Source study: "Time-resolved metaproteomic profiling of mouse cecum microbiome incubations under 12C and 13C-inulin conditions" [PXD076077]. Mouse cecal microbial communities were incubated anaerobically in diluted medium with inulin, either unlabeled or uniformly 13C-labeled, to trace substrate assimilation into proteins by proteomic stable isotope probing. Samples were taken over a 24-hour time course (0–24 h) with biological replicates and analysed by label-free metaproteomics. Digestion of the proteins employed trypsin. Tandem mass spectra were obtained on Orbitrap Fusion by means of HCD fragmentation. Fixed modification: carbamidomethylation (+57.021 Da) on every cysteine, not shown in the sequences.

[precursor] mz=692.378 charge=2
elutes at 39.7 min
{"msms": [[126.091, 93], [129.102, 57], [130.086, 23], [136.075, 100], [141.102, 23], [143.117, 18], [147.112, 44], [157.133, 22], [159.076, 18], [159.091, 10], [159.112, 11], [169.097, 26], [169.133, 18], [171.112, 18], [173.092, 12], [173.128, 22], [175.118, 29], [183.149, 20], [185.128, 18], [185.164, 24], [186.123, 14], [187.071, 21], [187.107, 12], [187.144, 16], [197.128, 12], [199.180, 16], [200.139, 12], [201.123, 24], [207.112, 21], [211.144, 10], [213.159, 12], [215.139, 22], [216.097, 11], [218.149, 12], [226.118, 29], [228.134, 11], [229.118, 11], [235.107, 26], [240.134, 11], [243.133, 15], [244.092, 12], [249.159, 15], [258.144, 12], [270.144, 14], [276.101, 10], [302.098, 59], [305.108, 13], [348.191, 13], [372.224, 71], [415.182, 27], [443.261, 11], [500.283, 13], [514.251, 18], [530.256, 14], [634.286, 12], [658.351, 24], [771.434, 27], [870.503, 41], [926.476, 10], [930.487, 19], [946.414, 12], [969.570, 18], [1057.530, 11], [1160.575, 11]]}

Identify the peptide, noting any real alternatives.
DADLVVISAGAPQK
Confidence: very strong, 99%

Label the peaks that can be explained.
* 129.10 = y1-H2O
* 130.09 = y1-NH3
* 147.11 = y1
* 159.08 = a2
* 187.07 = b2
* 216.10 = internal SAG
* 226.12 = internal GAP
* 258.14 = y2-NH3
* 302.10 = b3
* 372.22 = y3
* 415.18 = b4
* 443.26 = y4
* 500.28 = y5
* 514.25 = b5
* 658.35 = y7
* 771.43 = y8
* 870.50 = y9
* 969.57 = y10

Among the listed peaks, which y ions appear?
y1, y3, y4, y5, y7, y8, y9 and y10.

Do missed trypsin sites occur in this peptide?
None present.

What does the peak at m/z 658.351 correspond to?
At m/z 658.351: y7, corresponding to the last 7 residues (SAGAPQK), charge 1+.